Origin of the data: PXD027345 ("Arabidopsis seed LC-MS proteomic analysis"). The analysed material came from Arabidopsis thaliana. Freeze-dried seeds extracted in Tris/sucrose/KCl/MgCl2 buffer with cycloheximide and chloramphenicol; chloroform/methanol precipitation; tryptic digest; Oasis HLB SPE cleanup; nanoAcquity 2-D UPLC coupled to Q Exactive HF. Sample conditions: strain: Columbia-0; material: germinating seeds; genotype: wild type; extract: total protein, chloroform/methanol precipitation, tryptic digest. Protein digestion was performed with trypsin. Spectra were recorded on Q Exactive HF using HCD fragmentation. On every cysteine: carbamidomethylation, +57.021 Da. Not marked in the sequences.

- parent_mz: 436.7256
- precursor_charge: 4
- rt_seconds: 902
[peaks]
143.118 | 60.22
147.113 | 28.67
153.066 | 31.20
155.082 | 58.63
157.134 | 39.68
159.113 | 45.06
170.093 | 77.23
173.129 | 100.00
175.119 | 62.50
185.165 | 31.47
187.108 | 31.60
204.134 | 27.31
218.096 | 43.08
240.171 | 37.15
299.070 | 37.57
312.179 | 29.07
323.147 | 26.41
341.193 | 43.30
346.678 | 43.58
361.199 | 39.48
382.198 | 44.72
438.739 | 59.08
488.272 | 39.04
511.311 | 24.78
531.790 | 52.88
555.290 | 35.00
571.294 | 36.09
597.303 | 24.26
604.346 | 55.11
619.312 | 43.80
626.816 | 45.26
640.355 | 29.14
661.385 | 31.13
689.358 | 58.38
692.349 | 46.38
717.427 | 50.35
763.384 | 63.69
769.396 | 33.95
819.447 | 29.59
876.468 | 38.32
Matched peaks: 175.12 -> y1, 312.18 -> y2, 511.31 -> y4, 619.31 -> y10²⁺, 640.36 -> y5, 769.40 -> y6
Peptide matches:
- AGQHIPEELEEAKHR (prob. 90%)
Mods: none; Molecular formula: C74H118N24O25; Calculated monoisotopic mass: 1742.8700 Da; Precursor mass error: +1.9 ppm; Matched intensity: 13%; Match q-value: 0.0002; From protein: Oleosin 5 (At3g01570, Q9SS98); Organism: Arabidopsis thaliana; Measured neutral mass: 1742.873 Da; Order not fixed by the main ion series: A1-I5, P6-L9, A12-K13